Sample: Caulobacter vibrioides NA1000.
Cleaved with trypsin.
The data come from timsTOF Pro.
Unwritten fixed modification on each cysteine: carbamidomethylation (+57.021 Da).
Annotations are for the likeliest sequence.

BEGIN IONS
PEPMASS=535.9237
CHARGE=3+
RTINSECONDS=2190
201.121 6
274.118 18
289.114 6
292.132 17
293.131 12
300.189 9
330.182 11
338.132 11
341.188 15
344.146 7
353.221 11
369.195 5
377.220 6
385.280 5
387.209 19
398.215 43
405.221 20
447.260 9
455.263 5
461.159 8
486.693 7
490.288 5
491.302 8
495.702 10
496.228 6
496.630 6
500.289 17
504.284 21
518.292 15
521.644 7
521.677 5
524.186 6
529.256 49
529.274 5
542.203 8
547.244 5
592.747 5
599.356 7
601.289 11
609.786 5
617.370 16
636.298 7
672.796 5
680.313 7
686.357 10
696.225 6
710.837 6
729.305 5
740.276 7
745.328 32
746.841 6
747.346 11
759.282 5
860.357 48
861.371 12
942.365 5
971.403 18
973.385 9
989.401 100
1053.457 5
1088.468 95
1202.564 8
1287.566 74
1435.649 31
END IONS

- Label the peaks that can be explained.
  274.118 is int. GFS-H2O, 292.132 is int. GFS, 341.188 is y3, 344.146 is int. VED, 398.215 is y4, 447.260 is int. FSLV, 486.693 is y9-NH3++, 500.289 is b5-H2O, 518.292 is b5, 529.256 is y5, 599.356 is b6-H2O, 617.370 is b6, 745.328 is y7, 746.841 is y14++, 747.346 is y14++ M+1, 860.357 is y8, 989.401 is y9, 1088.468 is y10, 1435.649 is y13

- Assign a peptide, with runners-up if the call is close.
  LGFSLVEDTDMGHGK
P(correct): 99%

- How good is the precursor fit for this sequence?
  Calculation gives m/z 535.9241, hence an error of -0.7 ppm.

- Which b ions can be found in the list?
  b5 and b6.

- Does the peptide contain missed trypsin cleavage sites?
  Zero missed sites.

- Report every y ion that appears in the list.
  y3, y4, y5, y7, y8, y9, y10, y13 and y14.